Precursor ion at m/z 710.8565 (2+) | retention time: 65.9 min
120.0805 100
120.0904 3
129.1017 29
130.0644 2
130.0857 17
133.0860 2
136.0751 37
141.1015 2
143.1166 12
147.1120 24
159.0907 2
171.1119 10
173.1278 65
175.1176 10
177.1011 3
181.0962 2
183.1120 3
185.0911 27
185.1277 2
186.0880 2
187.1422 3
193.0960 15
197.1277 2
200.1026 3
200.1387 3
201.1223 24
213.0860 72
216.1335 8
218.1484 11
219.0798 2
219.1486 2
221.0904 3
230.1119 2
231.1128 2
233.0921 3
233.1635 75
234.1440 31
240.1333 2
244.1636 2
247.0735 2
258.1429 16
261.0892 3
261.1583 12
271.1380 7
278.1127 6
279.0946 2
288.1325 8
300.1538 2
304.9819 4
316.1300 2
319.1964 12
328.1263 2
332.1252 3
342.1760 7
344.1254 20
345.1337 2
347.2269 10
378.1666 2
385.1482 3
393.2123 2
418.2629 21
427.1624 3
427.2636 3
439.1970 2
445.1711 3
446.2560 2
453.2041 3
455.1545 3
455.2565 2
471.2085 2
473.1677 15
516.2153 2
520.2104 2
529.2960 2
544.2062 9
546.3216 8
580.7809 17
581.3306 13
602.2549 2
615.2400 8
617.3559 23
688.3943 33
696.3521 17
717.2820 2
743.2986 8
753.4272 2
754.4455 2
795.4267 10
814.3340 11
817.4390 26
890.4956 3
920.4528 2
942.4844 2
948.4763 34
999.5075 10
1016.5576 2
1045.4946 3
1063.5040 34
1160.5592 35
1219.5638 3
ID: FLPDMEAAQALSK
Conf.: secure
Precursor mass error: -5.9 ppm
Cleavages seen: 11 of 12
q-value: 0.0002
Protein: Cullin-7 (Cul7, Q8VE73)
Position in protein: 1007-1019
Protein's organism: Mus musculus
Fragment matches: imm. F at 120.08; a2 at 233.16; internal-PD at 213.09; internal-LS-CO at 173.13; y11 at 1160.56; y10 at 1063.50; y9 at 948.48; y7 at 688.39; y2 at 234.14; y1-H2O at 129.10; internal-PD-CO at 185.09; y8 at 817.44; y1 at 147.11; internal-LS at 201.12; y6 at 617.36; y4 at 418.26; internal-PDM at 344.13; y11²⁺ at 580.78; y1-NH3 at 130.09; internal-PDME at 473.17; b2 at 261.16; y3 at 347.23; internal-PDMEA at 544.21; y2-H2O at 216.13; internal-PDMEAA at 615.24; y5 at 546.32; internal-AAQ at 271.14; internal-AAQA at 342.18; internal-AQ at 200.10; internal-ME at 261.09; internal-MEA at 332.13; internal-ME-CO at 233.09; internal-LS-H2O at 183.11; y10-H2O at 1045.49; internal-DM at 247.07; y5-NH3 at 529.30; internal-DM-CO at 219.08; internal-AL at 185.13

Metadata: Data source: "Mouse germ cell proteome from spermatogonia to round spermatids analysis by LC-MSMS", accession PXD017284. The specimen is from Mus musculus. Experimental condition: material: male germ cells; fraction: fraction 3. Proteins were proteolysed with trypsin. Acquired on Q Exactive HF with HCD.